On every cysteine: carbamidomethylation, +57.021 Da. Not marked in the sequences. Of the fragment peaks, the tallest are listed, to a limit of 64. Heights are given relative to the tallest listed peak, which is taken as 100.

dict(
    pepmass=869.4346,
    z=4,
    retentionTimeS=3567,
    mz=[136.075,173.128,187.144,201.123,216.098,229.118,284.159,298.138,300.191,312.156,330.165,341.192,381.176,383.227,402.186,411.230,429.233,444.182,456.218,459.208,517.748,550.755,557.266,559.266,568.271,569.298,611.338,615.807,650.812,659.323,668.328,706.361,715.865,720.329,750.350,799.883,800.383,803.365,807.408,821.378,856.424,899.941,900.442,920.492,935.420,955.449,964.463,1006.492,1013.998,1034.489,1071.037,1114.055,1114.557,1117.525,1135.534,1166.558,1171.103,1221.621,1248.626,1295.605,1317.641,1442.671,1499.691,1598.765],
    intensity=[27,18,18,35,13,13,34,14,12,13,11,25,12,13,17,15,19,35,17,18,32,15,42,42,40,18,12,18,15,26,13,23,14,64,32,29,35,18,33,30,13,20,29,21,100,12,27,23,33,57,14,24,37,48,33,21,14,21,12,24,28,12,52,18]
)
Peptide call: RGDDLYTNVTISLVESLVGFEMDITHLDGHK (secure)
Elemental formula: C152H240N40O51S; Matched intensity: 88%; From protein: DnaJ homolog subfamily B member 11 (DNAJB11, Q9UBS4); Protein positions: 254-284; Order not fixed by the main ion series: R1-D4, M22-D23, G29-K31
Labelled peaks: 136.075 is imm Y, 173.128 is VT-CO internal, 201.123 is VT internal, 216.098 is TN internal, 229.118 is DL internal, 300.191 is SLV internal, 312.156 is ESL-H2O internal, 330.165 is ESL internal, 341.192 is y3, 402.186 is b7-H2O++, 429.233 is SLVE internal, 444.182 is b4, 456.218 is y4, 459.208 is b8-H2O++, 517.748 is b9++, 557.266 is b5, 559.266 is b10-H2O++, 568.271 is b10++, 569.298 is y5, 615.807 is b11-H2O++, 659.323 is b12-H2O++, 668.328 is b12++, 706.361 is y6, 715.865 is b13-H2O++, 720.329 is b6, 750.350 is y13++, 799.883 is y14++, 800.383 is y14++ M+1, 803.365 is b7-H2O, 807.408 is y7, 821.378 is b7, 856.424 is y15++, 899.941 is y16++, 900.442 is y16++ M+1, 920.492 is y8, 935.420 is b8, 955.449 is y17-H2O++, 964.463 is y17++, 1006.492 is a9, 1013.998 is y18++, 1034.489 is b9, 1114.055 is y20++, 1114.557 is y20++ M+1, 1117.525 is b10-H2O, 1135.534 is b10, 1166.558 is y10, 1248.626 is b11, 1295.605 is y11, 1317.641 is b12-H2O, 1442.671 is y12, 1499.691 is y13, 1598.765 is y14

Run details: The sample was obtained from Homo sapiens. The sample was digested using trypsin. MS/MS fragmentation: HCD.